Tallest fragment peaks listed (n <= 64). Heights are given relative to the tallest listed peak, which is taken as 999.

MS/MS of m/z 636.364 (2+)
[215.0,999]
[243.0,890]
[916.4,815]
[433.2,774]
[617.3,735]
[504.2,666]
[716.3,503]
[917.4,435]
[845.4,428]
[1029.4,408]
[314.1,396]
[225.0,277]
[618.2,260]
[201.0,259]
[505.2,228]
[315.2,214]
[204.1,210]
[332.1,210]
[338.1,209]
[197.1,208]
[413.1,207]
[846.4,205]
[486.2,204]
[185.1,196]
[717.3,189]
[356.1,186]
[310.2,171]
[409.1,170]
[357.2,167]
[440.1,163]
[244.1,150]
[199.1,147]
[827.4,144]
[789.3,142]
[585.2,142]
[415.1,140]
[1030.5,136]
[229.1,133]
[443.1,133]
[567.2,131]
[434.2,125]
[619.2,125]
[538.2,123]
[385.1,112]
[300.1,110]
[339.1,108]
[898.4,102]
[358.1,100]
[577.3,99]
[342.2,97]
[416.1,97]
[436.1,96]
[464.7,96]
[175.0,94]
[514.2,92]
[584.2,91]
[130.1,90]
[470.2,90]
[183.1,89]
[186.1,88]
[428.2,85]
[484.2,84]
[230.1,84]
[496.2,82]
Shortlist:
1) ELIAEVLATQGK, probability 99%
Calculated mass: 1270.7133 Da | Bond coverage: 9 of 11 | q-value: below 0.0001 | Protein: UDP-N-acetylmuramoyl-tripeptide--D-alanyl-D-alanine ligase (murF, Q118X3) | Residues the ladder does not order: E1-L2, G11-K12
What each peak is:
ion	m/z
y2	204.1
a2	215.0
b2-H2O	225.0
b2	243.0
y3-H2O	314.1
y3	332.1
b3-H2O	338.1
b3	356.1
b4-H2O	409.1
y4-H2O	415.1
y4	433.2
y4 iso1	434.2
y5-H2O	486.2
y5	504.2
y5 iso1	505.2
b5-H2O	538.2
y6	617.3
y6 iso1	618.2
y7	716.3
y7 iso1	717.3
y8-H2O	827.4
y8	845.4
y8 iso1	846.4
y9-H2O	898.4
y9	916.4
y9 iso1	917.4
y10	1029.4
y10 iso1	1030.5

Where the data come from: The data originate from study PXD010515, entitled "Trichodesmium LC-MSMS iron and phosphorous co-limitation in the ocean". Organism of origin: Trichodesmium erythraeum IMS101. Sample details: strain: IMS101. The protease used was trypsin. For these measurements the instrument was Orbitrap Fusion. Expect fragment mass errors of up to 0.5 m/z.